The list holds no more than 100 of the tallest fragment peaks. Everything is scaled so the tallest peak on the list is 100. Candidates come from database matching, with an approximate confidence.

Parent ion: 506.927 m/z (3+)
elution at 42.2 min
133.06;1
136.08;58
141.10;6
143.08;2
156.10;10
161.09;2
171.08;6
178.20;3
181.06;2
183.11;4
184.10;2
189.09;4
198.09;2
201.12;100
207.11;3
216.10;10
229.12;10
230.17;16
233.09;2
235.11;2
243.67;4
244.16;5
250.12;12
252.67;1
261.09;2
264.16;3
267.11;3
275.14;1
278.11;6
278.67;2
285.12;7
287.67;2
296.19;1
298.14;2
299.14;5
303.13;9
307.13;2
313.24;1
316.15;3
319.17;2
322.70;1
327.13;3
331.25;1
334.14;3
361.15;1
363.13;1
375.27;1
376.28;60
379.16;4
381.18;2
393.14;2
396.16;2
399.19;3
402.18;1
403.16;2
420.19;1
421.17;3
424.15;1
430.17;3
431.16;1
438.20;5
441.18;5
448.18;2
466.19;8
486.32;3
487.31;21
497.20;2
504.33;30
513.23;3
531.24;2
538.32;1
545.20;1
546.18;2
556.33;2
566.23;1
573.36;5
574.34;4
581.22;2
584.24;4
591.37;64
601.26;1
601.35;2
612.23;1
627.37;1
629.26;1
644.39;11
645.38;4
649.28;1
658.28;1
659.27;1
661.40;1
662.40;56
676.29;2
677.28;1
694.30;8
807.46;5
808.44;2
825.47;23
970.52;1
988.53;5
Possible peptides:
1. DISTNYYASQK(+229.16) - confident, 99%
Monoisotopic mass: 1517.7565 Da; Intensity explained: 84%; Cleavages seen: 8 of 10; Source protein: Endoplasmin (Hsp90b1, P08113); Location: 672-682; Organism: Mus musculus; Measured neutral mass: 1517.759 Da
Assignments:
y1	376.28
y2	504.33
y2^2+	252.67
y3	591.37
y3^2+	296.19
y4	662.40
y5	825.47
y6	988.53
b2	229.12
b3	316.15
b5	531.24
b6	694.30
y2-18	486.32
y2-17	487.31
y2-17^2+	244.16
y3-18	573.36
y3-17	574.34
y3-17^2+	287.67
y4-18	644.39
y4-17	645.38
y4-18^2+	322.70
y5-18	807.46
y5-17	808.44
y6-18	970.52
b3-18	298.14
b4-18	399.19
b5-18	513.23
b6-18	676.29
b6-17	677.28
a2	201.12
ST-28 internal	161.09
ST-18 internal	171.08
ST internal	189.09
TN-18 internal	198.09
YA-28 internal	207.11
TN internal	216.10
YA internal	235.11
NY-28 internal	250.12
NY internal	278.11
STN-18 internal	285.12
YY-28 internal	299.14
STN internal	303.13
YY internal	327.13
TNY-18 internal	361.15
TNY internal	379.16
NYY internal	441.18
STNY internal	466.19
immonium Y	136.08
intact tag	230.17

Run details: Organism of origin: Mus musculus. Digest: trypsin. Fragmentation: HCD; instrument: Orbitrap Fusion Lumos.